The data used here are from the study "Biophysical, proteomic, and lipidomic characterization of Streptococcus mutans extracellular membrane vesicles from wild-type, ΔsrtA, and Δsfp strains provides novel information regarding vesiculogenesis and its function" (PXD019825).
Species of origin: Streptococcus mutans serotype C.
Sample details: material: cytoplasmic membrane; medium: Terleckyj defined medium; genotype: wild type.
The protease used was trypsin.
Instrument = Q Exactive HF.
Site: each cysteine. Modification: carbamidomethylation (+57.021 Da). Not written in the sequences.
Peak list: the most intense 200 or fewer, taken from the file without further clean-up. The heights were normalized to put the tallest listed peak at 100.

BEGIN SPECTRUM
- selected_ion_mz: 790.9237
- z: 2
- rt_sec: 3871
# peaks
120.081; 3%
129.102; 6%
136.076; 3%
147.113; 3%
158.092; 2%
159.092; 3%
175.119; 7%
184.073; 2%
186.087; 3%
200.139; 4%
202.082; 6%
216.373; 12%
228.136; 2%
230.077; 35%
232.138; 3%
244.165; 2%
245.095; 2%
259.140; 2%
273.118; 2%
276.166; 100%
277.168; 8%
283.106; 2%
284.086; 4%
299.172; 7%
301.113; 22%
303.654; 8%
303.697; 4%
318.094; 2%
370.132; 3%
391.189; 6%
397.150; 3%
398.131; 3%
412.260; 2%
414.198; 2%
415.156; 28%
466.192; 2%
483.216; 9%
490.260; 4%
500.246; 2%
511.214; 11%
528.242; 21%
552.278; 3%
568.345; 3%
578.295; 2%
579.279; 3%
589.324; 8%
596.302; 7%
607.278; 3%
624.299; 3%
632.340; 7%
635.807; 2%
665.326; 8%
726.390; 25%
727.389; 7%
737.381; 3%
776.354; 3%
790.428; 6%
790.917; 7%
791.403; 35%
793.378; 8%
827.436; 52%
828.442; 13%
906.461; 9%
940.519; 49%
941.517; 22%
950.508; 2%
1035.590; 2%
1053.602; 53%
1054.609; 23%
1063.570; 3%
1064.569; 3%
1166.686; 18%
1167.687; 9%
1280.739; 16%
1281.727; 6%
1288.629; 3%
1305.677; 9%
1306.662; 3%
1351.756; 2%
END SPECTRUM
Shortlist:
* NDANLLLTHVVDTR (firm)
Protein: Universal stress protein (IGS65_009305, A0AAX1K329) | Location: 31-44 | Taxon: Streptococcus mutans | Observed mass: 1579.833 Da
Labelled peaks: 158.092 y1-NH3, 175.119 y1, 186.087 internal AN, 200.139 internal NL-CO, 202.082 a2, 228.136 internal NL, 230.077 b2, 259.140 y2-NH3, 273.118 a3, 276.166 y2, 277.168 y2 13C, 283.106 b3-H2O, 284.086 b3-NH3, 299.172 internal ANL, 301.113 b3, 391.189 y3, 397.150 b4-H2O, 398.131 b4-NH3, 414.198 internal DANL, 415.156 b4, 490.260 y4, 500.246 a5, 511.214 b5-NH3, 528.242 b5, 589.324 y5, 624.299 b6-NH3, 726.390 y6, 727.389 y6 13C, 737.381 b7-NH3, 790.917 precursor^2, 827.436 y7, 828.442 y7 13C, 940.519 y8, 941.517 y8 13C, 1035.590 y9-H2O, 1053.602 y9, 1054.609 y9 13C, 1166.686 y10, 1167.687 y10 13C, 1280.739 y11, 1305.677 b12, 1351.756 y12
Likely co-fragmented peptide: IGISKEEHDNFIKNSSQTNLLQSSSWAK [z=4] - 147.113 y1, 578.295 y5, 665.326 y6, 793.378 y7, 906.461 y8